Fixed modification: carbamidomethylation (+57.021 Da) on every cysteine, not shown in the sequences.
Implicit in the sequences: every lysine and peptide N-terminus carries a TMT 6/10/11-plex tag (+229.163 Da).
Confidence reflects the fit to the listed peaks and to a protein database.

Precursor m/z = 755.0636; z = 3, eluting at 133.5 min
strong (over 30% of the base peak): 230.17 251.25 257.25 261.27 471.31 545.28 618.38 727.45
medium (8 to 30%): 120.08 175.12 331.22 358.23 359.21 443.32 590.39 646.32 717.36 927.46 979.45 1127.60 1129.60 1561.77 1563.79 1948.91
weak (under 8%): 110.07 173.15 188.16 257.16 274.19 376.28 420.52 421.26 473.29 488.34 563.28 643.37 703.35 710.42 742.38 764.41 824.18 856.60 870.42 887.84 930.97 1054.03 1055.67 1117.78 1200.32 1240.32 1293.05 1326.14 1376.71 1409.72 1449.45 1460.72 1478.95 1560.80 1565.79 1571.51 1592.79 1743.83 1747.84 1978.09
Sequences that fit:
* EADTAFDKYTQNFVR	confident
PTMs: only the fixed ones
Formula: C96[13C]8H157N23[15N]2O31
Backbone bonds with an ion: 10 of 14
Source protein: EF-hand domain-containing protein (MGAL_10B006061, A0A8B6FWZ8)
Position in protein: 249-263
Species: Mytilus galloprovincialis
Precursor neutral mass: 2262.169 Da
Assignments: 120.08 (imm F), 175.12 (y1), 230.17 (tag ion), 257.16 (y2-17), 274.19 (y2), 331.22 (a1), 359.21 (b1), 421.26 (y3), 545.28 (b3), 646.32 (b4), 717.36 (b5), 764.41 (y6), 927.46 (y7), 979.45 (b7)

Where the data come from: The sample material stems from Mytilus galloprovincialis. Sample conditions: run type: fraction series; material: gills; mixed conditions: control, solvent control (acetone) and TDCPP 10 µg/L at 7 and 28 days; extract: high pH reversed-phase peptide fraction; fraction: fraction 5. The proteins had been digested by trypsin. The mass spectrometer used for acquisition was LTQ Orbitrap Elite.